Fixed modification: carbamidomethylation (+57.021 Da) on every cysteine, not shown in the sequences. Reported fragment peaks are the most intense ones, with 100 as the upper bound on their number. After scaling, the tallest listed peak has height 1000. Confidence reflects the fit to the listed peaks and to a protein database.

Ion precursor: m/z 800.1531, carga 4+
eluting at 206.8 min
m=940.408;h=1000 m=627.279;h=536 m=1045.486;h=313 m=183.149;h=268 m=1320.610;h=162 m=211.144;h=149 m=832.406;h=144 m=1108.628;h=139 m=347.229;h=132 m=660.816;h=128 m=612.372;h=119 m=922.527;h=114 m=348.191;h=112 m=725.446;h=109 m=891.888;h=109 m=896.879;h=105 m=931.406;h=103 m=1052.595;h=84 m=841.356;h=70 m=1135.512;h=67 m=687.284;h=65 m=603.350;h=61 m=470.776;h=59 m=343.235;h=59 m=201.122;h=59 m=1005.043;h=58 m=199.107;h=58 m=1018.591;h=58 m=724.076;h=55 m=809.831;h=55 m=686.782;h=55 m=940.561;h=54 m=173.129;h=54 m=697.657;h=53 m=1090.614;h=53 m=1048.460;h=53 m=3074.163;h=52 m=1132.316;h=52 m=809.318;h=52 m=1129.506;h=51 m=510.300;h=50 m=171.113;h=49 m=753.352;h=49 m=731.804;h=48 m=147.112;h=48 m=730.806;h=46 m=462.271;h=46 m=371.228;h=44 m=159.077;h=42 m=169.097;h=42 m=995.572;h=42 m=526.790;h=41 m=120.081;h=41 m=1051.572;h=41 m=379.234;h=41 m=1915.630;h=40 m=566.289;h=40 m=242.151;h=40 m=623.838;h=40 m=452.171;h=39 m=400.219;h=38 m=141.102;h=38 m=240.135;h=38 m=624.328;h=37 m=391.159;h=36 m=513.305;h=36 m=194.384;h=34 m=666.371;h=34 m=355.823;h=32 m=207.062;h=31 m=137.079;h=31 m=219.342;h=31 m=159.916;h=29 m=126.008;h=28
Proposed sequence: VTGIQLLNTPAPLPTSCNPSDMSHGYVTVK
Match confidence: probable
Modifications: only the fixed ones
Explained intensity: 68%
Bonds covered: 13 of 29
Protein: Bifunctional epoxide hydrolase 2 (EPHX2, P34913)
Taxon: Homo sapiens
Precursor neutral mass: 3196.583 Da
What each peak is:
141.102 int(PA-CO)
147.112 y1
159.077 int(TG)
169.097 int(PA)
171.113 int(GI)
173.129 a2
183.149 int(PL-CO)
199.107 int(TP)
201.122 b2
211.144 int(PL)
240.135 b3-H2O
242.151 int(IQ)
343.235 a4
347.229 y3
371.228 b4
379.234 int(PAPL)
400.219 int(TGIQ)
612.372 b6
627.279 y17+++
660.816 y12++
666.371 y6
725.446 b7
753.352 y21+++
841.356 y15++
891.888 y16++
922.527 b9-H2O
931.406 y17-H2O++
940.408 y17++
940.561 b9
1045.486 y19++
1090.614 b11-H2O
1108.628 b11
1129.506 y21++
1320.610 y12

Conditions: The material is from Homo sapiens. Sample conditions: material: colorectal tissue, microdissected cells (FFPE); clinical group: normal mucosa. The peptides come from proteins digested with trypsin. MS/MS fragmentation: HCD.